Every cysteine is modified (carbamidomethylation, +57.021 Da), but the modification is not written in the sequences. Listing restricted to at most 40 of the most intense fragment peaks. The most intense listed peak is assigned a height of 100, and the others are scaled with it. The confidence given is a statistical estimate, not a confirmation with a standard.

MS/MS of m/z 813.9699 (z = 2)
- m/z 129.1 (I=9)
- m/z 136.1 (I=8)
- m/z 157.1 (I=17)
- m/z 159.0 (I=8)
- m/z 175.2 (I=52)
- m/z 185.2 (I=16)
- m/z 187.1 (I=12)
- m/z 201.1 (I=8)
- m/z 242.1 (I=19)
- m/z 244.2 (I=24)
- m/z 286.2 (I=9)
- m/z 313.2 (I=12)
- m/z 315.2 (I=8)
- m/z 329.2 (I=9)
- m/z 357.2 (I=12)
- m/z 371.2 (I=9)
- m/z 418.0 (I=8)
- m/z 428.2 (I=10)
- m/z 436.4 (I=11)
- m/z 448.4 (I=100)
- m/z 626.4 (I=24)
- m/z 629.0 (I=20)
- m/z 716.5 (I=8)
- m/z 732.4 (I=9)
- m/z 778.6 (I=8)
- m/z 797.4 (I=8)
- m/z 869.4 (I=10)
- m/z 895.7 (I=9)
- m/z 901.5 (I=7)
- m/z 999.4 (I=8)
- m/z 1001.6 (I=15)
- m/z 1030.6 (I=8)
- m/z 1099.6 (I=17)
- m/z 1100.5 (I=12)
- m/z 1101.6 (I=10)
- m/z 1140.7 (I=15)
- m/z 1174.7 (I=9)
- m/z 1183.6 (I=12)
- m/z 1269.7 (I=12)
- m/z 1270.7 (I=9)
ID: AIGEVFDLRPAAIVR [99%]
Modifications: none; Chemical formula: C74H123N21O20; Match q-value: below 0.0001; From protein: S-adenosylmethionine synthase (metK, A0QWT3); Position in protein: 345-359; Taxon: Mycolicibacterium smegmatis; Observed mass: 1625.925 Da; Order not fixed by the main ion series: V5-D7, L8-R9, P10-V14
Assigned peaks:
m/z 157.1: a2 or y1-H2O
m/z 175.2: y1
m/z 185.2: b2
m/z 242.1: b3
m/z 371.2: b4
m/z 448.4: y8 2+
m/z 626.4: y6
m/z 629.0: y11 2+
m/z 732.4: b7
m/z 778.6: y14 2+
m/z 895.7: y8
m/z 1001.6: b9
m/z 1140.7: y10-NH3

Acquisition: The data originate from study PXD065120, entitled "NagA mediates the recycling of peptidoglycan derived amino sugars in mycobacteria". Sample organism: Mycolicibacterium smegmatis. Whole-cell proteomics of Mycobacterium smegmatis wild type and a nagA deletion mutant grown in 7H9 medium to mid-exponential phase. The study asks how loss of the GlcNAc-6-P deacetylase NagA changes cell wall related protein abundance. The proteins had been digested by trypsin. Which instrument? Orbitrap Fusion. Low-resolution MS/MS; allow 0.5 m/z on fragment masses.